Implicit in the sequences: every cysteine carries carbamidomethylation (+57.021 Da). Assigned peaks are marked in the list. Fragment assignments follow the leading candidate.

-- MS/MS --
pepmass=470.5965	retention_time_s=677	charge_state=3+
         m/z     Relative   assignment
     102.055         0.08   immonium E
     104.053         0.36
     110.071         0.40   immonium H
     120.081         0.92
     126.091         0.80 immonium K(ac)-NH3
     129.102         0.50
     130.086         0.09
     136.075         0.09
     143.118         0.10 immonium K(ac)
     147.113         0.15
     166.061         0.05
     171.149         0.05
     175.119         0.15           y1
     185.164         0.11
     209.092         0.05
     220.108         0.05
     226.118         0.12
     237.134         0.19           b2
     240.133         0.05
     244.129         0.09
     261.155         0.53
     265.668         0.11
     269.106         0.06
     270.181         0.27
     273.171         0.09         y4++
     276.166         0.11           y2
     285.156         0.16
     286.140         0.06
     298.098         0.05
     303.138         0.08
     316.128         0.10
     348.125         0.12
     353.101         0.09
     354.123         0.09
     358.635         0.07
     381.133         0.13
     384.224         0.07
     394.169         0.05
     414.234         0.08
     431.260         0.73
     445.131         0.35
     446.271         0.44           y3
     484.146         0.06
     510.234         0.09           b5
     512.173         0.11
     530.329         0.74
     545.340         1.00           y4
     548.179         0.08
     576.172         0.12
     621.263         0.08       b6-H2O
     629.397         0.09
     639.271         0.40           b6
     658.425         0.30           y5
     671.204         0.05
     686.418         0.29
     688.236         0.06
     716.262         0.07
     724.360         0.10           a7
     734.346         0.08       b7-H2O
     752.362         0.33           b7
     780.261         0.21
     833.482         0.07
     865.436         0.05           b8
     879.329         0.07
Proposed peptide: VHSGEELIVK(+42.01)TR
Probability: 99%
Mods: acetylation on K10
Mass error: +0.2 ppm
Explained intensity: 38%
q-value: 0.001
Protein: Protease (SCO5149, Q9FBK9)
Protein positions: 500-511
Measured neutral mass: 1408.768 Da
Order not shown by the fragments: V1-H2, S3-E5

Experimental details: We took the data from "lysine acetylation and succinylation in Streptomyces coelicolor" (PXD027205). Biological source: Streptomyces coelicolor. Conditions of this sample: strain: M145; material: mycelium cells; medium: TSB with 50 mM glucose; time: log phase, 2 days. Proteolysis was carried out with trypsin. Recorded with HCD fragmentation (instrument: Q Exactive HF-X).